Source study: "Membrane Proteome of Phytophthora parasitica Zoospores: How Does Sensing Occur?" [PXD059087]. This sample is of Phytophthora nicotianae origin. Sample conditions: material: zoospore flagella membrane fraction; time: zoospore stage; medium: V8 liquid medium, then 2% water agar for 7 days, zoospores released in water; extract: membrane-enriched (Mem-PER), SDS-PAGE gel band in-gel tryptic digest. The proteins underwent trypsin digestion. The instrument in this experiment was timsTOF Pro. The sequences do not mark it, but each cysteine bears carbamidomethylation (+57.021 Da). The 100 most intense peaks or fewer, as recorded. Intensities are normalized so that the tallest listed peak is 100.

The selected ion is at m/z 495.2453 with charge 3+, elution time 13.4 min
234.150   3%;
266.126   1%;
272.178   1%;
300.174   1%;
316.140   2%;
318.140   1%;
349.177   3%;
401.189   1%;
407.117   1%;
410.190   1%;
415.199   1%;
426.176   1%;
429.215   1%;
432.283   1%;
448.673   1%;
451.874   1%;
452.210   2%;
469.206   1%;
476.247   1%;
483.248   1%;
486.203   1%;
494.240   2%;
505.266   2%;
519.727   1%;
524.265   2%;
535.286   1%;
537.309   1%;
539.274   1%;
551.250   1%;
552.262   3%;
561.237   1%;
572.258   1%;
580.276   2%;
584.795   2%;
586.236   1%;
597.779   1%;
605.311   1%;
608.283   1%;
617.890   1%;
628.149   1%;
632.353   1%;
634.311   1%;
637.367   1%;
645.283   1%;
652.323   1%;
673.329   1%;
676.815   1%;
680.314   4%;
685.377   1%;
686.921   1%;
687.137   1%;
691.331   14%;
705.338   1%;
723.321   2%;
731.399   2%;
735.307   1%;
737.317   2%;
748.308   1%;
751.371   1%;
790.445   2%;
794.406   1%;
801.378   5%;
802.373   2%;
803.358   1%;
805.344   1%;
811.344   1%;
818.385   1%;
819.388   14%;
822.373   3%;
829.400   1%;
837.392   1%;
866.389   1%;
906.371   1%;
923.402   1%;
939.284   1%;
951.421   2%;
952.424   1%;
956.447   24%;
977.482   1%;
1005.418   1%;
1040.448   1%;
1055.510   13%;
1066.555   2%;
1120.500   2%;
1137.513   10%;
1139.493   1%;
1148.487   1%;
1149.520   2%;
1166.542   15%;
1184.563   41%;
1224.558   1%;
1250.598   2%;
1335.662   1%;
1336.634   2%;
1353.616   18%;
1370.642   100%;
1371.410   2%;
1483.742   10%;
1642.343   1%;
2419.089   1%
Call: IWEVHQGEGVDSK
Est. probability: 99%
Modified residues: none | Error: +2.5 ppm | Intensity explained: 73% | Backbone bonds with an ion: 10 of 12 | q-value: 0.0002 | Residues whose order the peaks leave open: G9-V10, S12-K13
Peak annotations: 234.150 = y2, 266.126 = internal HQ, 272.178 = a2, 300.174 = b2, 349.177 = y3, 401.189 = y8-H2O++, 415.199 = internal WEV, 429.215 = b3, 494.240 = internal EVHQ, 505.266 = y5, 552.262 = internal WEVH, 634.311 = y6, 673.329 = y7-H2O, 676.815 = y12-H2O++, 691.331 = y7, 801.378 = y8-H2O, 819.388 = y8, 956.447 = y9, 1055.510 = y10, 1166.542 = y11-H2O, 1184.563 = y11, 1250.598 = b11, 1353.616 = y12-NH3, 1370.642 = y12